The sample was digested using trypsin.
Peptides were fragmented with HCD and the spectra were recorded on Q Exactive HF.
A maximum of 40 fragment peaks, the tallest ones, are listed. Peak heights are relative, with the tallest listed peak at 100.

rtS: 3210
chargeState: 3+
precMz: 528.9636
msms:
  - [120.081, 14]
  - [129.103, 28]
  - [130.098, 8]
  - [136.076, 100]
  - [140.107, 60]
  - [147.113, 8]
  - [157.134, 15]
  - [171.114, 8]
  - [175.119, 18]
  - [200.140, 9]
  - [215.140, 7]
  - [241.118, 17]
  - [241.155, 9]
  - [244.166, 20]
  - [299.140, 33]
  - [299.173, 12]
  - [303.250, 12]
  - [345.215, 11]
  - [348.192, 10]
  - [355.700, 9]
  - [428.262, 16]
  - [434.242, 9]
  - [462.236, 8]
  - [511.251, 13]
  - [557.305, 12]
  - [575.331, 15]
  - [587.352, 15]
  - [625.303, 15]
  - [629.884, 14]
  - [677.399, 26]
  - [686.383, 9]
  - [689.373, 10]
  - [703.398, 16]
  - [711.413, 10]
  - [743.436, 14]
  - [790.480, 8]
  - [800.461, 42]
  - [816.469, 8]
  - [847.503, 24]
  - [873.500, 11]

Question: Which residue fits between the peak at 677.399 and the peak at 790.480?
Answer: Gap of 113.081 observed, consistent with residue mass 113.084 for leucine or isoleucine (L/I).

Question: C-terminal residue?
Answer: Lysine [K].

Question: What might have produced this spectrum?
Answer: YYK(prop)NIGLGFKTPK (90%)

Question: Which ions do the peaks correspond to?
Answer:
imm Y: 136.076
a2: 299.140
y1-18: 129.103
y6: 677.399
y8: 847.503
y2: 244.166
b4: 625.303
imm F: 120.081
y11^2+: 629.884
b3: 511.251
internal K(prop)N: 299.173
y3: 345.215
internal YK(prop): 348.192
y12^2+: 711.413
internal GFKT: 434.242
internal YK(prop)N: 462.236
y1: 147.113
internal IG: 171.114
y7: 790.480